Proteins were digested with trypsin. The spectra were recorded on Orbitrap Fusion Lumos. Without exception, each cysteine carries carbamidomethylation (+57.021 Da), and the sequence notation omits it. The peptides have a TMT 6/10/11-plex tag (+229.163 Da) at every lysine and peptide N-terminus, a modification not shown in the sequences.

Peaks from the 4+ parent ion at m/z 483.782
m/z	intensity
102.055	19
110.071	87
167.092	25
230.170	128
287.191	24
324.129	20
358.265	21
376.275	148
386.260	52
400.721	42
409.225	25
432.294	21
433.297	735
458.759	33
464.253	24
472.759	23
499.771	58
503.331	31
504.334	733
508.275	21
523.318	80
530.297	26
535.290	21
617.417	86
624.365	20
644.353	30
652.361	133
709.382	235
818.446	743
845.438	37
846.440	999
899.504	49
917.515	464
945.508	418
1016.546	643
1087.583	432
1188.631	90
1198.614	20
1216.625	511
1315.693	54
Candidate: GVHEGHVAAEVIAGK
Posterior probability: 99%
Runners-up: nothing close
Modifications: only the fixed ones
Formula: C80[13C]8H144N22[15N]2O24
Calculated mass: 1931.0994 Da
Share of listed intensity explained: 95%
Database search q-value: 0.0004
Precursor neutral mass: 1931.099 Da
Order taken from the database: none
Peak identities:
102.055	19	imm(E)
110.071	87	imm(H)
167.092	25	unknown
230.170	128	whole tag
287.191	24	b1
324.129	20	internal HEG
358.265	21	a2
376.275	148	y1
386.260	52	b2
400.721	42	unknown
409.225	25	unknown
432.294	21	unknown
433.297	735	y2
458.759	33	unknown
464.253	24	b7-H2O 2+
472.759	23	unknown
499.771	58	b8-H2O 2+
503.331	31	unknown
504.334	733	y3
508.275	21	unknown
523.318	80	b3
530.297	26	unknown
535.290	21	b9-H2O 2+
617.417	86	y4
624.365	20	a4
644.353	30	unknown
652.361	133	b4
709.382	235	b5
818.446	743	a6
845.438	37	unknown
846.440	999	b6
899.504	49	unknown
917.515	464	a7
945.508	418	b7
1016.546	643	b8
1087.583	432	b9
1188.631	90	a10
1198.614	20	b10-H2O
1216.625	511	b10
1315.693	54	b11